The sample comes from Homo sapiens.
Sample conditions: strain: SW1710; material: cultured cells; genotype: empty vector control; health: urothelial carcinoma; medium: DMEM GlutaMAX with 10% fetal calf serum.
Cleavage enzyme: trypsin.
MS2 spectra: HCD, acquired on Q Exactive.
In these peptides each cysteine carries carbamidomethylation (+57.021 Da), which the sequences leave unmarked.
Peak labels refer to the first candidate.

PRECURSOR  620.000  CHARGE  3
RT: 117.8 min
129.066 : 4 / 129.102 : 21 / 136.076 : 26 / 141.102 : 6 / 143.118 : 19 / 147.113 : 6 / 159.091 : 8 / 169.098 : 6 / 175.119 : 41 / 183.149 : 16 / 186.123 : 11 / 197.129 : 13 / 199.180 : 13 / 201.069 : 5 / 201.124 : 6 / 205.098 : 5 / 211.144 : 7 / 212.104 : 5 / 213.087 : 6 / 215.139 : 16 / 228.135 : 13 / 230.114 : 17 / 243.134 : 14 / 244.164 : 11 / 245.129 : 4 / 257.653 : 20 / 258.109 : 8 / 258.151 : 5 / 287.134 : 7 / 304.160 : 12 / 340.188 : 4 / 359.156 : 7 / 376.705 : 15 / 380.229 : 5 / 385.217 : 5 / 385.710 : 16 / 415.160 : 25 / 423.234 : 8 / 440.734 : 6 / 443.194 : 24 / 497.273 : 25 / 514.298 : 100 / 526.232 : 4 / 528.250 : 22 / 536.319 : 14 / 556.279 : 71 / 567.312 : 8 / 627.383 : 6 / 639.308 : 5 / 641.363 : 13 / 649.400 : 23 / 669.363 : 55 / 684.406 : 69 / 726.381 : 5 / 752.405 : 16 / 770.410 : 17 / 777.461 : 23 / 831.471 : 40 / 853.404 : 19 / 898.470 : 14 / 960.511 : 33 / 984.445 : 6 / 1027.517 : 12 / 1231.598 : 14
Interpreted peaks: {"y1 +R": 175.119, "y2 +E": 304.160, "y4 +PI": 514.298, "y4 2+": 257.653, "y5 +I": 627.383, "y6 +G": 684.406, "y7 +F": 831.471, "y8 +E": 960.511, "b4": 443.194, "b5 +L": 556.279, "b6 +L": 669.363, "b7 +T": 770.410, "b8 +Q": 898.470, "b9 +E": 1027.517, "b11 +FG": 1231.598, "y2-NH3": 287.134, "y4-NH3": 497.273, "b2-H2O": 201.069, "b7-H2O": 752.405, "int. IP-CO": 183.149, "int. LT-H2O": 197.129, "int. FG": 205.098, "int. IP": 211.144, "int. TQ-H2O": 212.104, "int. LT": 215.139, "int. TQ": 230.114, "int. IE": 243.134, "int. QE": 258.109, "int. PIE": 340.188, "int. TQE": 359.156}
Best candidate: M[Oxidation]ALE[Dehydrated]LLTQEFGIPIER
Reliability: 0.80
Close rivals: nothing close
Measured neutral mass: 1856.978 Da